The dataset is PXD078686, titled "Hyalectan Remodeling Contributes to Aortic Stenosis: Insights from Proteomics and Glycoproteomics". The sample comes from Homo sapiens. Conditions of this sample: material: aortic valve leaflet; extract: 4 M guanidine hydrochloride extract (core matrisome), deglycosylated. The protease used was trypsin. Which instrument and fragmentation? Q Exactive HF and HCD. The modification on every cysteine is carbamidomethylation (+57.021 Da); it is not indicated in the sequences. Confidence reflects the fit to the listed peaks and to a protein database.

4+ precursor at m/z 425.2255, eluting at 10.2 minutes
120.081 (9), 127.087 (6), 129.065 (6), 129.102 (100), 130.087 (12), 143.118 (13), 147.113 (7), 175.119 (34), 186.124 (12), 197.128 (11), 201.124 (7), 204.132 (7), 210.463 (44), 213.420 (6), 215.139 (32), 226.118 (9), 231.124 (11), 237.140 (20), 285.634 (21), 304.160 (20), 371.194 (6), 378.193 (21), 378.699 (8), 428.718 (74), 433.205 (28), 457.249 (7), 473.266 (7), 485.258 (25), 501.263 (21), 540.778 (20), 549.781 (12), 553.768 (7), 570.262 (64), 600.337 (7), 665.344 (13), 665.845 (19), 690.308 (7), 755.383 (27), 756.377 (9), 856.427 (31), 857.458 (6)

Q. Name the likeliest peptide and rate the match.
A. TKDGVVEITGKHEER (99%)

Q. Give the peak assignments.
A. {"y1": 175.119, "GK internal": 186.124, "IT-H2O internal": 197.128, "IT internal": 215.139, "y4²⁺": 285.634, "y2": 304.160, "DGVV internal": 371.194, "y6²⁺": 378.193, "y7²⁺": 428.718, "y3": 433.205, "y8²⁺": 485.258, "b5": 501.263, "y9-H2O²⁺": 540.778, "y9²⁺": 549.781, "y4": 570.262, "b6": 600.337, "y6": 755.383, "y7": 856.427}

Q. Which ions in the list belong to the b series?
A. b5 and b6.

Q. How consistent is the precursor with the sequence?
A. The calculated value is m/z 425.2259, and the resulting error is -0.9 ppm.